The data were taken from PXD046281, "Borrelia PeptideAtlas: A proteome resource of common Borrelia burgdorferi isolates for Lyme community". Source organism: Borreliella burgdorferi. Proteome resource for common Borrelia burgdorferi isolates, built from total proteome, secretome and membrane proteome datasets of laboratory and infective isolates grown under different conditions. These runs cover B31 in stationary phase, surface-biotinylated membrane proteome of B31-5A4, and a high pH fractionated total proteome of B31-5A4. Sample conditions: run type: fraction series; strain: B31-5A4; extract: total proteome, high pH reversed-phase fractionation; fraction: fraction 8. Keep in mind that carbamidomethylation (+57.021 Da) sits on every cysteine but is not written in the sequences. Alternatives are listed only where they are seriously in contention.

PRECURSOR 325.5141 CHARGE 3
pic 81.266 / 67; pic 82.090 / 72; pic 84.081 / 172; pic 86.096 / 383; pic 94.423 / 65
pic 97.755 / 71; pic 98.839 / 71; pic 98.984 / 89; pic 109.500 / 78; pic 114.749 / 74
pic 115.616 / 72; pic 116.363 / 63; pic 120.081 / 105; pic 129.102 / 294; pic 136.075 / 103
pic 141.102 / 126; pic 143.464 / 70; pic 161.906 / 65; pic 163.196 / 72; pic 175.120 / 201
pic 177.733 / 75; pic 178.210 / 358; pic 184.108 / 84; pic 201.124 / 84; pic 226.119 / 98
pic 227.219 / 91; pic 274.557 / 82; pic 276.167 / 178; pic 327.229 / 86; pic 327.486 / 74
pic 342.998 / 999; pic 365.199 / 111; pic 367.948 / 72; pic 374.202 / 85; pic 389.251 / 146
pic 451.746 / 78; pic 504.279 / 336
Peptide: KNN(deam)IN(deam)ITR (uncertain, 55%); alternatively KN(deam)NIN(deam)ITR (uncertain, 40%)
Same sequence; the site is what is uncertain.
Measured neutral mass: 973.520 Da
What each peak is (first sequence):
ion	m/z
Imm-K-NH3	84.081
Imm-L/I	86.096
y1	175.120
b2-NH3	226.119
y2	276.167
y3	389.251
y4	504.279